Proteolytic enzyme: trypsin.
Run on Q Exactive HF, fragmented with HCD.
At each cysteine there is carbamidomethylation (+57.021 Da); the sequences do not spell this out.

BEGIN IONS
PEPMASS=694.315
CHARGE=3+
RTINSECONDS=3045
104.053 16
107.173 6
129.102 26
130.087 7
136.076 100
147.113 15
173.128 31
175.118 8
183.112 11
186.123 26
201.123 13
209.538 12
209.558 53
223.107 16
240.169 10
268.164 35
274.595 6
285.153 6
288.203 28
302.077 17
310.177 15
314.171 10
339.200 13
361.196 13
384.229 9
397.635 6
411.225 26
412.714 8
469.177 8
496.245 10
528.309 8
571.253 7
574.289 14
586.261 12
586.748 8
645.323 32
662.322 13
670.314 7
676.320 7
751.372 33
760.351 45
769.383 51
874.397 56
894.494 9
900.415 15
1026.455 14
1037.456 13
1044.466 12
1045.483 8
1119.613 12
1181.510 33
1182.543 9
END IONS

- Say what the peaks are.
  {"y1+ +K": 147.11, "y2+ +Y": 310.18, "y3+ +T": 411.23, "y4+ +Y": 574.29, "y5+ +A": 645.32, "y6+ +D": 760.35, "y7+ +N": 874.40, "y8+ +Y": 1037.46, "y10+ +GS": 1181.51, "b2+ +VT": 201.12, "b5+ +ASH": 496.25, "b8+ +TTA": 769.38, "b9+ +M": 900.42, "b11+ +GS": 1044.47, "y1-H2O+": 129.10, "y1-NH3+": 130.09, "b2-H2O+": 183.11, "b8-H2O+": 751.37, "b11-H2O+": 1026.46, "a2+": 173.13, "imm(M)": 104.05, "imm(Y)": 136.08}

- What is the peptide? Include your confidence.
  VTASHTTAMGSYNDAYTYK
Conf.: 0.99

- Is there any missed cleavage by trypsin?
  No missed cleavages.